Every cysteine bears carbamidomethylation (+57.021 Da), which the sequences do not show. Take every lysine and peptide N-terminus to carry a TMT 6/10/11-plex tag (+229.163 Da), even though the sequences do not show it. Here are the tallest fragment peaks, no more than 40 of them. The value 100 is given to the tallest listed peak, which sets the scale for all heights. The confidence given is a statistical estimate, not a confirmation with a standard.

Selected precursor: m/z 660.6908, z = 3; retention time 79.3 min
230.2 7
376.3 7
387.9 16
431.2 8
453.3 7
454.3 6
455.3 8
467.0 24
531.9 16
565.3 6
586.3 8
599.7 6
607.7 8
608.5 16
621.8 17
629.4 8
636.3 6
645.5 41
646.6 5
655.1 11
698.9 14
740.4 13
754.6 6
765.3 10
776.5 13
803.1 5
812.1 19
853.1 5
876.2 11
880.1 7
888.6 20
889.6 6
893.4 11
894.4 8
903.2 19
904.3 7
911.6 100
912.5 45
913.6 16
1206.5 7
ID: S(fo)QYEQLAEQNRK
Match confidence: 85%
PTMs: formylation on S1 | Formula: C79[13C]8H140N22[15N]2O28 | Monoisotopic mass: 1979.0478 Da | Error: +1.4 ppm | Matched intensity: 27% | Bond coverage: 8 of 11 | Species: Homo sapiens | Measured neutral mass: 1979.051 Da | Order taken from the database: S1-Q2, L6-A7, Q9-N10
Matched peaks:
y(1) +K 376.3
y(2) +R 531.9
y(4)^2+ +QN 387.9
y(5) +E 903.2
y(8)^2+ +QLA 608.5
y(10)^2+ +YE 754.6
b(3) +S(fo)QY 636.3
b(4) +E 765.3
b(5) +Q 893.4
b(8) +LAE 1206.5
b(11)^2+ +QNR 803.1
y(3)-17 629.4
b(5)-17 876.2
b(5) iso1 894.4
y(5) iso1 904.3

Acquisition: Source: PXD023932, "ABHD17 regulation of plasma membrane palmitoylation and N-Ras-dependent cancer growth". Sampled organism(s): Homo sapiens. Protein cleavage by trypsin. Frag. method: CID. MS2 resolution: low (0.5 m/z tolerance).